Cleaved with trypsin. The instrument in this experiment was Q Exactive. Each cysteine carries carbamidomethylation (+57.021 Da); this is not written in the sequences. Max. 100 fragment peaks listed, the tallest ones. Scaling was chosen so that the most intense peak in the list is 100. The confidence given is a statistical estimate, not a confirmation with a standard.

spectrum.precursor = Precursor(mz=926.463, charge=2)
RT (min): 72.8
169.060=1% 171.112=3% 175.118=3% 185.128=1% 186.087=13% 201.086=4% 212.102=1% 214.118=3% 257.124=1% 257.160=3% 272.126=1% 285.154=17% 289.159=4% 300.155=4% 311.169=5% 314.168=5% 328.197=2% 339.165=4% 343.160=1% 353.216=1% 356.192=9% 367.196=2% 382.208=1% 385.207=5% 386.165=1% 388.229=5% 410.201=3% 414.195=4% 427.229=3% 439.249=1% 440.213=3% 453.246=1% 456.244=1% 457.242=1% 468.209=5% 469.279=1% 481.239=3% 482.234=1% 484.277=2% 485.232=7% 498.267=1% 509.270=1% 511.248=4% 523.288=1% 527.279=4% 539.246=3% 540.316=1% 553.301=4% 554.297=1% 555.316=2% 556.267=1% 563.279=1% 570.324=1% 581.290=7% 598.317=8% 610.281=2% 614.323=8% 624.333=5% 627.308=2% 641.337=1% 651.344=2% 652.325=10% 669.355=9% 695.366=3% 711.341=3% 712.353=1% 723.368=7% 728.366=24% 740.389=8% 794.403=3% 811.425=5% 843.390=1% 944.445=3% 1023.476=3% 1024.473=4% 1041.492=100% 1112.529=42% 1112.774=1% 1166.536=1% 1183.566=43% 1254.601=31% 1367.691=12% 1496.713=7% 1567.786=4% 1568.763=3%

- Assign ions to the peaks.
  y1 +R 175.118; y2 +N 289.159; y3 +V 388.229; y5 +PE 614.323; y6 +N 728.366; y7 +D 843.390; y8 +T 944.445; y9 +P 1041.492; y10 +A 1112.529; y11 +A 1183.566; y12 +A 1254.601; y13 +L 1367.691; b2 +AN 186.087; b3 +V 285.154; b4 +A 356.192; b5 +E 485.232; b6 +L 598.317; b7 +A 669.355; b8 +A 740.389; b9 +A 811.425; y6-NH3 711.341; y9-H2O 1023.476; y9-NH3 1024.473; y11-NH3 1166.536; b2-NH3 169.060; b4-NH3 339.165; b5-NH3 468.209; b6-NH3 581.290; b7-H2O 651.344; b7-NH3 652.325; b8-NH3 723.368; b9-NH3 794.403; a3 257.160; a4 328.197; a5 457.242; a6 570.324; int(VA) 171.112; int(LA) 185.128; int(AE) 201.086; int(NP) 212.102; int(NV) 214.118; int(VAE) 300.155; int(AAAP) 311.169; int(AEL) 314.168; int(EVN) 343.160; int(AELA) 385.207; int(NVAE) 414.195; int(NPEV) 440.213

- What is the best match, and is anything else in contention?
  ANVAELAAAPTDNPEVNR
Estimated confidence: 0.99